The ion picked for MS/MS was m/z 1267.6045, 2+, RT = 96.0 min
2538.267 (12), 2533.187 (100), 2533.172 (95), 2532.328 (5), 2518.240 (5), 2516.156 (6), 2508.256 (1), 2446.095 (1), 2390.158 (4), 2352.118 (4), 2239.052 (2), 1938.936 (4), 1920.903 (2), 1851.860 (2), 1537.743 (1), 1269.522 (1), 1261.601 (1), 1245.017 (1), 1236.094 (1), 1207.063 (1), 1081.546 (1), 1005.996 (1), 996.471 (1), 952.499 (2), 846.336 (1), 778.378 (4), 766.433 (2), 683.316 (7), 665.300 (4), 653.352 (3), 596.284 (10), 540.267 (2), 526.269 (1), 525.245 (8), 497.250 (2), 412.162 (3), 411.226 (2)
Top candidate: (pyro)-QWNLASPSEETLNEGEILEYTK
Reliability: 90%
Modified residues: cyclisation to pyroglutamate on the N-terminus | Molecular formula: C112H168N26O41 | Calculated mass: 2533.1860 Da | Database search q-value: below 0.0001 | Protein: Calmodulin-regulated spectrin-associated protein 2 (CAMSAP2, Q08AD1) | Residues: 872-893 | Measured neutral mass: 2533.194 Da
Peak annotations: b(5) (596.28), b(4) (525.25), b(6) (683.32), y(17) (1938.94), b(6)-H2O (665.30), b(3) (412.16), y(5) (653.35), y(4) (540.27), y(3) (411.23), a(4) (497.25), y(6) (766.43), y(8) (952.50), y(17)-H2O (1920.90), y(18)-H2O^2 (996.47), y(9) (1081.55)

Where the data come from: Sample organism: Homo sapiens. Proteins were subjected to digestion with trypsin. Tandem mass spectra were obtained on timsTOF Pro.